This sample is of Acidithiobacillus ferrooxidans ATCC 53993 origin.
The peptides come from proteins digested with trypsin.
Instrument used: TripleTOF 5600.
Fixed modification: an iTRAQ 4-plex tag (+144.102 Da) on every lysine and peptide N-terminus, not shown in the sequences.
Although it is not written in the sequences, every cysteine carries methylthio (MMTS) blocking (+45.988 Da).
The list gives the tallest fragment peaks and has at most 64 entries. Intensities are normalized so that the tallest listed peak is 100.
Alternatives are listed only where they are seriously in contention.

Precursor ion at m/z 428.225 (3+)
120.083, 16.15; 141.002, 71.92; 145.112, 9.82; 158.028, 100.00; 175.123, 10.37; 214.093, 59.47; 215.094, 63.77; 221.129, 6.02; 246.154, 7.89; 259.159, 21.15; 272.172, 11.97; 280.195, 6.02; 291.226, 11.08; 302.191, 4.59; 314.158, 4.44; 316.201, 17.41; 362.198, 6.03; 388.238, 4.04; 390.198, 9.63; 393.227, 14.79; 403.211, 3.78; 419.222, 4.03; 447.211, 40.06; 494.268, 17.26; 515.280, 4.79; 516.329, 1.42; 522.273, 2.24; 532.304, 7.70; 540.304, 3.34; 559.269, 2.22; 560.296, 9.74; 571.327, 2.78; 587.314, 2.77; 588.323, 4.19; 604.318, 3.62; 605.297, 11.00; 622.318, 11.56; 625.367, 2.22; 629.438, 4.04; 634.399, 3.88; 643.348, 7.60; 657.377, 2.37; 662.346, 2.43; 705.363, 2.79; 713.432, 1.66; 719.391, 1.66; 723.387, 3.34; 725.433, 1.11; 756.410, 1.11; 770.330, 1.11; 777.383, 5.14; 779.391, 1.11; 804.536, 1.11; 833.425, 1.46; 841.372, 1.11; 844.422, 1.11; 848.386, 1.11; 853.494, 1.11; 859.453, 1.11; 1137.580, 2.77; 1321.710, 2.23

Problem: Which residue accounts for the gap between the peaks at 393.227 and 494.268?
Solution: The gap is 101.041, which matches threonine (T), residue mass 101.048.

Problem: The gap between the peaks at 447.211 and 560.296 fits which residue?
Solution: That is a gap of 113.085, so it matches leucine or isoleucine (L/I) (residue mass 113.084).

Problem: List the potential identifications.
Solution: NMGLTQTFAR
Match confidence: secure

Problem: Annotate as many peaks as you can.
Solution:
m/z 447.21: b3
m/z 494.27: y4
m/z 120.08: immonium F
m/z 393.23: y3
m/z 605.30: y5-NH3
m/z 560.30: b4
m/z 390.20: b2
m/z 246.15: y2
m/z 532.30: a4
m/z 643.35: b5-H2O
m/z 362.20: y6 2+
m/z 419.22: a3
m/z 604.32: y5-H2O
m/z 723.39: y6
m/z 705.36: y6-H2O

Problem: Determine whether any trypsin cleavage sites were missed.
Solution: Zero.

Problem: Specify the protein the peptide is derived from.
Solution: Probable inorganic carbon transporter subunit DabA (dabA, B5ERS0), residues 505 to 514.